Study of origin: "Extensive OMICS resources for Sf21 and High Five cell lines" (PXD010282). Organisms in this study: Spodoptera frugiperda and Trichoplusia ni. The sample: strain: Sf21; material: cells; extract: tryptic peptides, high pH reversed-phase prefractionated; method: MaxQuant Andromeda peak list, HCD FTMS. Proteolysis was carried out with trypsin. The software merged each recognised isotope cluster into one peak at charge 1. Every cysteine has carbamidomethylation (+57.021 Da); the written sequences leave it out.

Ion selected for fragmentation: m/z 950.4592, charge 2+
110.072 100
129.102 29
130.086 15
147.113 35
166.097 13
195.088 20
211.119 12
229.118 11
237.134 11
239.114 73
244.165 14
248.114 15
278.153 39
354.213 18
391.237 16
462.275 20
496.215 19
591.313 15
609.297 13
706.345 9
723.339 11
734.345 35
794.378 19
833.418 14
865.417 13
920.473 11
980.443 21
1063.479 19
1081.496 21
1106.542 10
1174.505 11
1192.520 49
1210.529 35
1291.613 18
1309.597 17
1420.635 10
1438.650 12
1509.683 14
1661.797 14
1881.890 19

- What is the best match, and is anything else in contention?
  HTAGELNAADTEVEALMK
Confidence in the match: 99%

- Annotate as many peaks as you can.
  {"y1": 147.113, "y2": 278.153, "y3": 391.237, "y4": 462.275, "y5": 591.313, "y8": 920.473, "y10": 1106.542, "y12": 1291.613, "y16": 1661.797, "b2": 239.114, "b5": 496.215, "b6": 609.297, "b7": 723.339, "b8": 794.378, "b9": 865.417, "b10": 980.443, "b11": 1081.496, "b12": 1210.529, "b13": 1309.597, "b14": 1438.650, "b15": 1509.683, "y1-18": 129.102, "y1-17": 130.086, "b11-18": 1063.479, "b12-18": 1192.520, "b14-18": 1420.635, "a2": 211.119, "internal-EV": 229.118, "immonium H": 110.072}

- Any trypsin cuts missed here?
  It has none.

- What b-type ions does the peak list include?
  b2, b5, b6, b7, b8, b9, b10, b11, b12, b13, b14 and b15.

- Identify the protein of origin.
  GTPase-GDP dissociation stimulator vimar (LOC118282475, A0A2H1VCX0, Spodoptera frugiperda), residues 279 to 296.